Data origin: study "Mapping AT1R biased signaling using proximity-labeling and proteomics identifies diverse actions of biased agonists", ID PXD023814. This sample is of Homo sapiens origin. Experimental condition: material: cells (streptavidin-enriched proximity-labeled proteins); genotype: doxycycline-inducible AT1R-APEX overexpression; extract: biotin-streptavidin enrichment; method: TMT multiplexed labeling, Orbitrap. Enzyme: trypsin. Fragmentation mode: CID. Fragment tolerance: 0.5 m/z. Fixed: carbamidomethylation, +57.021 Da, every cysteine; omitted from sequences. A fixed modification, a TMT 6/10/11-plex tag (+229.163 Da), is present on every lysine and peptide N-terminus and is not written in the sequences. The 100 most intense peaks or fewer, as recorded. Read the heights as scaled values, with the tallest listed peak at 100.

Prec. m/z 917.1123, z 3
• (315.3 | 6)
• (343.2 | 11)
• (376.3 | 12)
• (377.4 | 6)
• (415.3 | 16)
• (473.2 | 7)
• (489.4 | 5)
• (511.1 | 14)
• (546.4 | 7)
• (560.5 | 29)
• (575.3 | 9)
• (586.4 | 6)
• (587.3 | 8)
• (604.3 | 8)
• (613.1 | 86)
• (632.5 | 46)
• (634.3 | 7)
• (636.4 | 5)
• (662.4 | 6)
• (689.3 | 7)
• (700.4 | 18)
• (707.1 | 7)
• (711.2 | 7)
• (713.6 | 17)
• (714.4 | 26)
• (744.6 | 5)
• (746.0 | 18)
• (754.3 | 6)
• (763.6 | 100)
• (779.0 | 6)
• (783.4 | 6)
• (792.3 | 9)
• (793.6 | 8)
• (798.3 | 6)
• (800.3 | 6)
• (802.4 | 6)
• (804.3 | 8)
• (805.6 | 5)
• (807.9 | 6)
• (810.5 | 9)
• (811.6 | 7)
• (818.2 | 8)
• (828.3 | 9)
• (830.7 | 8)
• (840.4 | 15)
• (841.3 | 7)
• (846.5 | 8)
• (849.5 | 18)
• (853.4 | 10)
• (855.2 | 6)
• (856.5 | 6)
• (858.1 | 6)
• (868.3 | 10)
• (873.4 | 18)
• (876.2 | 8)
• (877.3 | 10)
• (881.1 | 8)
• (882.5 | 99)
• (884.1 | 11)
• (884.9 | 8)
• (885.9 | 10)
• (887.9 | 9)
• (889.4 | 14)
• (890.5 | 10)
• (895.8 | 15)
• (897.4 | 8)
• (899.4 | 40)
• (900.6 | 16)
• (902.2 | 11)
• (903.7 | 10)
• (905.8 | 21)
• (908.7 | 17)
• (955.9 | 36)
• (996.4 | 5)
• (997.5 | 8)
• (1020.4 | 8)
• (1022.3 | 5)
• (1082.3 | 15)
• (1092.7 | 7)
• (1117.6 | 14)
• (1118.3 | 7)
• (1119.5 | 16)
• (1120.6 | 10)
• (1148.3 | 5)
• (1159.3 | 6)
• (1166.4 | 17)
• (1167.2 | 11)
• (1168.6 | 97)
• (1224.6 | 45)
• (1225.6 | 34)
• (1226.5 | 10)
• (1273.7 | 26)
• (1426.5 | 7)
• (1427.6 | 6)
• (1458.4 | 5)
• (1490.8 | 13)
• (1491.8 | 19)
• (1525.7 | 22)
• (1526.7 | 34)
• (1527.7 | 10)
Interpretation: AFDEDEDDPYVPMRPGVATPLVS
Reliability: 90%
Error: -0.2 ppm; Intensity explained: 34%; Backbone bonds with an ion: 9 of 22; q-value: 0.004; Protein: Insulin receptor substrate 4 (IRS4, O14654); Location: 691-713; Taxon: Homo sapiens; Precursor neutral mass: 2748.315 Da; Termini: one end was not made by the enzyme; Residues whose order the peaks leave open: A1-D8, P12-M13, P15-V17, P20-S23
Peak annotations:
y4	415.3
y6	587.3
y12^2	613.1
b9^2	632.5
y13^2	662.4
b11^2	763.6
y15^2	792.3
y9	840.4
y9 M+1	841.3
b13-18^2	868.3
b13^2	877.3
b14^2	955.9
y10	996.4
b17^2	1082.3
b18^2	1117.6
b8	1166.4
b8 M+1	1167.2
y12	1224.6
y12 M+1	1225.6
b10	1426.5
b10 M+1	1427.6
b11	1525.7